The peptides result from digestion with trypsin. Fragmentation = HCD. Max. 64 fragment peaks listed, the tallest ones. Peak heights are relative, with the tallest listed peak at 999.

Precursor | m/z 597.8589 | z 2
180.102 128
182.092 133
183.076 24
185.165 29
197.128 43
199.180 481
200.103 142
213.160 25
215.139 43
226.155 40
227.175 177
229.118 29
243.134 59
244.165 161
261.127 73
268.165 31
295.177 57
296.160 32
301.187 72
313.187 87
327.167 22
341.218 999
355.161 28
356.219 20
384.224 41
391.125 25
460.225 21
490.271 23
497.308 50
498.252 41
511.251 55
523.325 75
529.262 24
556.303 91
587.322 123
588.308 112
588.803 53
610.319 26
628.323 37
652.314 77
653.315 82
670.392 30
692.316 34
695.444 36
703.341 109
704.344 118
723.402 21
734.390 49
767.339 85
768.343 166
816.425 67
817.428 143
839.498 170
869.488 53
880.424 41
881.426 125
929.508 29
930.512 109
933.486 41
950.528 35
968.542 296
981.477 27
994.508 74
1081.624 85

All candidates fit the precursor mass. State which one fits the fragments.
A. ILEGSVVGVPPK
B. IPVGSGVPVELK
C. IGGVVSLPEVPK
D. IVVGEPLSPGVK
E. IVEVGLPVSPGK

Best fit: A
Matched fragment ions of the b and y series: 9 for A, 1 for B, 2 for C, 2 for D and 3 for E.

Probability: 0.99
Peak assignments: 244.17 y(2) | 341.22 y(3) | 497.31 y(5) | 695.44 y(7) | 839.50 y(9) | 968.54 y(10) | 1081.62 y(11) | 227.18 b(2) | 356.22 b(3) | 226.16 y(2)-H2O | 950.53 y(10)-H2O | 199.18 a(2) | 197.13 int. VP | 215.14 int. LE-CO | 243.13 int. LE
Likely co-fragmented peptide: QAIIDGFM[Oxidation]GPK (2+, m/z 596.81): 200.10 b(2) | 301.19 y(3) | 313.19 b(3) | 652.31 y(6) | 767.34 y(7) | 880.42 y(8)